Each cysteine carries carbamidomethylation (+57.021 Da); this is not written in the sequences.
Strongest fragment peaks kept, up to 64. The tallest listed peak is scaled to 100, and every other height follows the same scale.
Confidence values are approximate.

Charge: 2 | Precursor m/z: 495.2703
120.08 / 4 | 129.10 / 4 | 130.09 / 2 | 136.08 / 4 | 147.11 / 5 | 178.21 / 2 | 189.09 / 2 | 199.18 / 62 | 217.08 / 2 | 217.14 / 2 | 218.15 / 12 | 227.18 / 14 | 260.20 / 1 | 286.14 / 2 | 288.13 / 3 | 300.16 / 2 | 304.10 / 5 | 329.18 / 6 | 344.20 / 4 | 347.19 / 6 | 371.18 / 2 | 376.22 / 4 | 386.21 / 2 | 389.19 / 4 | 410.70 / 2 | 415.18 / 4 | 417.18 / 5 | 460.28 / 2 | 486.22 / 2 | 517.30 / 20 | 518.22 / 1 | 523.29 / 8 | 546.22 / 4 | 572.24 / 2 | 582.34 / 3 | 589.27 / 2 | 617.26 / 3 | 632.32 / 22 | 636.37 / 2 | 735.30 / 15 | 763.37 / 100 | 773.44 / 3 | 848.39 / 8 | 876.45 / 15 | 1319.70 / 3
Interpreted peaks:
m/z 129.10: y1-H2O
m/z 130.09: y1-NH3
m/z 147.11: y1
m/z 199.18: a2
m/z 218.15: y2
m/z 227.18: b2
m/z 286.14: DGL internal
m/z 304.10: MDG internal
m/z 329.18: y3-H2O
m/z 347.19: y3
m/z 415.18: DGLE internal
m/z 417.18: IMDG internal
m/z 460.28: y4
m/z 517.30: y5
m/z 632.32: y6
m/z 763.37: y7
m/z 876.45: y8
Matches:
#1 LIMDGLEAK [very high, 99%]
Elemental formula: C43H76N10O14S
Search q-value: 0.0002
Protein: rRNA methyltransferase 3, mitochondrial (LOC113504466, A0A7E5WP72)
Residues: 160-168
Species: Trichoplusia ni
Observed mass: 988.526 Da
Residues the ladder does not order: none

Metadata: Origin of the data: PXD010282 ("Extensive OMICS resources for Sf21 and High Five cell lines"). Organisms in this study: Spodoptera frugiperda and Trichoplusia ni. Sample conditions: strain: High Five; material: cells; extract: tryptic peptides, high pH reversed-phase prefractionated; method: MaxQuant Andromeda peak list, HCD FTMS. Digestion protease: trypsin. Charge deconvolution was applied to those fragments whose charge was readable.